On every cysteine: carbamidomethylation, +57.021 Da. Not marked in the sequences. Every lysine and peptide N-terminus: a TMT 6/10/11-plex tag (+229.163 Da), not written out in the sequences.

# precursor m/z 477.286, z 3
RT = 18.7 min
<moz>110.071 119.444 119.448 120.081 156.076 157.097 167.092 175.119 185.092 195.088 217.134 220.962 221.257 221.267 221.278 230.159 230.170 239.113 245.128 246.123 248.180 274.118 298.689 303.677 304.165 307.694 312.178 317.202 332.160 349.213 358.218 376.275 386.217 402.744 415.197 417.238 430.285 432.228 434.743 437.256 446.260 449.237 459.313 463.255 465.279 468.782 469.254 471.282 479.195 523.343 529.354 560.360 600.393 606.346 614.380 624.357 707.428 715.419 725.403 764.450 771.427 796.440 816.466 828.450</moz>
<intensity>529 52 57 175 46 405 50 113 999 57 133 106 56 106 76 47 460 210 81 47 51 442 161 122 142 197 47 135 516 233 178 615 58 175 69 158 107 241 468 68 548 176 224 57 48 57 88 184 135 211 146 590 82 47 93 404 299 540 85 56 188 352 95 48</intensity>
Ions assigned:
mz,ion
376.275,y1
614.380,y3
307.694,y3++
358.218,y4++
317.202,b1
430.285,b2
529.354,b3
600.393,b4
715.419,b5
816.466,b6
459.313,y2-H2O
230.159,y2-H2O++
298.689,y3-H2O++
349.213,y4-H2O++
471.282,prec-H2O+++
110.071,imm H
230.170,tag ion
Ranking:
* SLVADTHTK - 0.99
Calculated monoisotopic mass: 1428.8342 Da | Matched intensity: 32% | Backbone bonds with an ion: 7 of 8 | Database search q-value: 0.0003 | Protein: Phosphoribosylformylglycinamidine cyclo-ligase (purM, A0A6P1ZDC3) | Location: 27-35 | Stretches of unproven order: H7-T8

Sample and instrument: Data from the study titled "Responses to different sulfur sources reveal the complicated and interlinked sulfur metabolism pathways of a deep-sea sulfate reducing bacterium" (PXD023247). Organism: Oceanidesulfovibrio marinus. Proteolysis: trypsin. Fragmentation by HCD; spectra measured on Q Exactive Plus.